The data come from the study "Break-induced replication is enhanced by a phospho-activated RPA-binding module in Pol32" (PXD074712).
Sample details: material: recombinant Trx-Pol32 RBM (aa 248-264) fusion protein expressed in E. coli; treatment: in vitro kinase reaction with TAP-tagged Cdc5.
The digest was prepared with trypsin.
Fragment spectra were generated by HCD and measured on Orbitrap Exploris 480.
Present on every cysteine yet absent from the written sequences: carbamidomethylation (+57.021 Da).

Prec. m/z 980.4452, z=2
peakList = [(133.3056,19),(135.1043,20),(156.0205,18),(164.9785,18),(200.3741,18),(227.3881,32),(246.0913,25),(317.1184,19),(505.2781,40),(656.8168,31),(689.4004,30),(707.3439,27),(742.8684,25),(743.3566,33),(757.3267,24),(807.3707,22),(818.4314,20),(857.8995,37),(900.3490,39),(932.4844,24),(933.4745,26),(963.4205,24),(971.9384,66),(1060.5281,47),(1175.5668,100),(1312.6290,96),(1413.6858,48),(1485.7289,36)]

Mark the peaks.
b2+: 246.0913
y5+: 505.2781
y12++: 656.8168
y7+: 689.4004
y13++: 707.3439
y14++: 742.8684
y15++: 807.3707
y8+: 818.4314
y16++: 857.8995
b8+: 900.3490
y9+: 932.4844
prec-NH3++: 971.9384
y10+: 1060.5281
y11+: 1175.5668
y12+: 1312.6290
y13+: 1413.6858

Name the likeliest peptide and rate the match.
MNTEATHDQNEALTTGAR, probability 99%